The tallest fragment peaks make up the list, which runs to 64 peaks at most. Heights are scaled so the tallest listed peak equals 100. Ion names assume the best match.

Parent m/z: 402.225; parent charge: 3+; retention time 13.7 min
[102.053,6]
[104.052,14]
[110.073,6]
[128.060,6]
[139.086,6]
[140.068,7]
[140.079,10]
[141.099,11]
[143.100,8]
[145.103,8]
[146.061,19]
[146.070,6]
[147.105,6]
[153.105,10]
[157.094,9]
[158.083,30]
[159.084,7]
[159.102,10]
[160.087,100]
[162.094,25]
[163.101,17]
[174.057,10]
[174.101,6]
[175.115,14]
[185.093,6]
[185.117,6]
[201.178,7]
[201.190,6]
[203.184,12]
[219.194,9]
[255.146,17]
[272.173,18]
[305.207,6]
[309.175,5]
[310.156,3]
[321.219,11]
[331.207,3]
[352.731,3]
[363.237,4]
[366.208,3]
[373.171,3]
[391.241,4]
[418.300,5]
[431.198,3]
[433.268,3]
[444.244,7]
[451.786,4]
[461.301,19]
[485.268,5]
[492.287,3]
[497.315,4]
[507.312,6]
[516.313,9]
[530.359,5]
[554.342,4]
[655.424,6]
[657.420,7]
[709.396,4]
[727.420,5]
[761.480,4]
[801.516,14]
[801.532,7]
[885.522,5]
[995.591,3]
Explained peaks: y2 = 272.173; y4 = 801.532; y5++ = 451.786; y6++ = 516.313; b1 = 174.057; y2-NH3 = 255.146; y6-H2O++ = 507.312; a1 = 146.061; immonium M = 104.052
Putative peptide: [Acetyl]-METPK[iTRAQ8plex]PR, 98%
Formula: C45[13C]7H89N14[15N]O15S
Calculated mass: 1203.6588 Da
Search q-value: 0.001
From protein: Interferon regulatory factor 3 (Irf3, P70671)
Taxon: Mus musculus
Precursor neutral mass: 1203.653 Da

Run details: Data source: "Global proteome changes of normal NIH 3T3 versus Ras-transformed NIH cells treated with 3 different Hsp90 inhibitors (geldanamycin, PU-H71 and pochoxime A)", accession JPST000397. The analysed material came from Mus musculus. Conditions of this sample: material: cultured fibroblast cells; time: 24 h treatment; medium: DMEM with 10% fetal bovine serum; mixed in run: normal NIH-3T3 and Ras-transformed NIH-3T3 cells treated with vehicle (DMSO), geldanamycin, PU-H71 or pochoxime A. The enzyme used for digestion was trypsin. Instrument | TripleTOF 5600.